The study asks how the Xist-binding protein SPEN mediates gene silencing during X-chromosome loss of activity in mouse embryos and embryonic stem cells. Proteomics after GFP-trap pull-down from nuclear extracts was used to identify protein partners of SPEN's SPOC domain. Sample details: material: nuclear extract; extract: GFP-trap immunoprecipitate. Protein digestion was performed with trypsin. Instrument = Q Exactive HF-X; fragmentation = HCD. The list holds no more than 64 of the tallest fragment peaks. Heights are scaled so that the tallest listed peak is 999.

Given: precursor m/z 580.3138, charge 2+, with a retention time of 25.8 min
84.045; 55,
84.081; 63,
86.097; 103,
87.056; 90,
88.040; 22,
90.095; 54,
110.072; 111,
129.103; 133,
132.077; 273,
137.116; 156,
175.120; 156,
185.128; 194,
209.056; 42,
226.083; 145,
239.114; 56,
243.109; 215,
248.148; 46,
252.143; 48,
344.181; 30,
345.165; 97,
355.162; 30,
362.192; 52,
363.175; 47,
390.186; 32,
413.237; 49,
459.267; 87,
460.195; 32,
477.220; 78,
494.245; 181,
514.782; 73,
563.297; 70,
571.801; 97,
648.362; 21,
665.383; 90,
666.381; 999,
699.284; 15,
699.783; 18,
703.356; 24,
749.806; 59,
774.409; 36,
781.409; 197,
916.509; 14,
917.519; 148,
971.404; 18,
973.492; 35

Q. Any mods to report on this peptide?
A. Yes, a heavy SILAC label on K3 and a heavy SILAC label on R10.

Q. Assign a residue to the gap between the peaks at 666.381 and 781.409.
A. With a residue mass of 115.027, aspartate (D) matches the gap of 115.028.

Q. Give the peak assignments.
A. 84.045 imm(Q-NH3); 86.097 imm(L/I); 87.056 a1; 88.040 imm(D); 185.128 y1; 226.083 b2-NH3; 243.109 b2; 252.143 int K[Label:13C(6)15N(2)]D; 362.192 b3-NH3; 413.237 y3; 459.267 y8 2+; 477.220 b4-NH3; 494.245 b4; 514.782 y9-NH3 2+; 571.801 parent-NH3 2+; 666.381 y6; 781.409 y7; 917.519 y8

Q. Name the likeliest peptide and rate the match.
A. NQK[Label:13C(6)15N(2)]DPGVLDR[Label:13C(6)15N(4)]
Confidence: 0.99
Other contenders: n/a

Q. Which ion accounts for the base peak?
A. The signal at m/z 666.381 is annotated y6: the last 6 residues (PGVLDR), charge 1+.